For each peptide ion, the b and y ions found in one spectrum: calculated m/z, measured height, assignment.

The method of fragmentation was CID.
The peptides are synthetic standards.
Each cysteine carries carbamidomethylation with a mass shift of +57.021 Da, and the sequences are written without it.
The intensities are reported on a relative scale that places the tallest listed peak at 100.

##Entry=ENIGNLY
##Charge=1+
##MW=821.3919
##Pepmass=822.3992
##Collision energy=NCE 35
#Ion m/z	I	annotation
357.18	3	b3
409.21	2	y3
414.20	3	b4
466.23	8	y4
528.24	17	b5
579.31	31	y5
641.33	100	b6
693.36	3	y6
$$$$

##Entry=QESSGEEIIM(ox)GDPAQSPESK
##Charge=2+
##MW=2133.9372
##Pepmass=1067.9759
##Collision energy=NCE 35
#Ion m/z	I	annotation
460.24	18	y4
489.19	2	b5
508.24	4	y10^2
547.27	22	y5
618.24	2	b6
675.33	5	y6
694.84	2	y13^2
746.37	2	y7
747.28	3	b7
843.42	100	y8
852.39	3	y16^2
860.36	10	b8
895.91	3	y17^2
939.43	6	y18^2
958.45	7	y9
973.45	9	b9
1015.47	35	y10
1120.48	8	b10
1162.50	37	y11
1177.50	1	b11
1275.59	48	y12
1292.53	30	b12
1388.67	13	y13
1389.58	8	b13
1460.62	5	b14
1517.72	7	y14
1588.68	9	b15
1675.71	6	b16
$$$$

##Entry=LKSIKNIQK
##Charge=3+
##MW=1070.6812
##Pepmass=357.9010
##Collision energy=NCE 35
#Ion m/z	I	annotation
147.11	8	y1
194.63	1	y3^2
221.65	1	b4^2
242.19	9	b2
251.65	2	y4^2
275.17	3	y2
285.70	5	b5^2
315.70	7	y5^2
329.22	8	b3
342.72	14	b6^2
372.24	3	y6^2
388.26	6	y3
399.27	3	b7^2
415.76	100	y7^2
442.30	7	b4
463.30	15	b8^2
479.81	39	y8^2
502.30	13	y4
570.40	4	b5
630.39	4	y5
684.44	2	b6
$$$$

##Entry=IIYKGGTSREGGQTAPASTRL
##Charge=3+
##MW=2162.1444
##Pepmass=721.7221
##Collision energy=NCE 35
#Ion m/z	I	annotation
575.36	1	b5
644.37	16	y6
672.35	2	y13^2
674.35	2	b13^2
715.41	2	y7
760.40	6	b15^2
766.39	5	y15^2
794.91	11	y16^2
816.46	3	y8
823.42	100	y17^2
887.46	22	y18^2
969.00	43	y19^2
$$$$

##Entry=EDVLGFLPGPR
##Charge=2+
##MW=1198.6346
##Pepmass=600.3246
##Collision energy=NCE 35
#Ion m/z	I	annotation
245.08	8	b2
329.19	4	y3
344.15	25	b3
426.25	100	y4
428.76	11	y8^2
457.23	20	b4
478.29	7	y9^2
514.25	8	b5
539.33	75	y5
661.32	20	b6
686.40	24	y6
743.42	95	y7
774.40	42	b7
856.50	37	y8
871.46	2	b8
955.57	5	y9
$$$$

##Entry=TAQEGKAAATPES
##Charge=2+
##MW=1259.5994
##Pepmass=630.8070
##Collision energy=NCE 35
#Ion m/z	I	annotation
301.15	1	b3
332.15	60	y3
430.19	4	b4
433.19	39	y4
487.21	2	b5
504.23	10	y5
513.76	2	b11^2
544.76	32	y11^2
575.27	5	y6
578.29	22	b12^2
580.28	1	y12^2
615.31	6	b6
646.30	2	y7
686.35	4	b7
757.38	23	b8
774.40	1	y8
828.42	52	b9
831.42	9	y9
929.47	100	b10
960.46	6	y10
$$$$

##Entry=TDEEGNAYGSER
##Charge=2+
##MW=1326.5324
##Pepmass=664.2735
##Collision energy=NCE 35
#Ion m/z	I	annotation
217.08	7	b2
304.16	6	y2
346.12	9	b3
391.19	11	y3
448.22	87	y4
475.17	18	b4
532.19	4	b5
556.24	23	y10^2
611.28	100	y5
613.75	5	y11^2
646.23	21	b6
682.32	54	y6
717.27	20	b7
796.36	19	y7
853.38	71	y8
880.33	16	b8
937.35	4	b9
982.42	34	y9
1024.39	2	b10
1111.47	15	y10
1153.43	3	b11
$$$$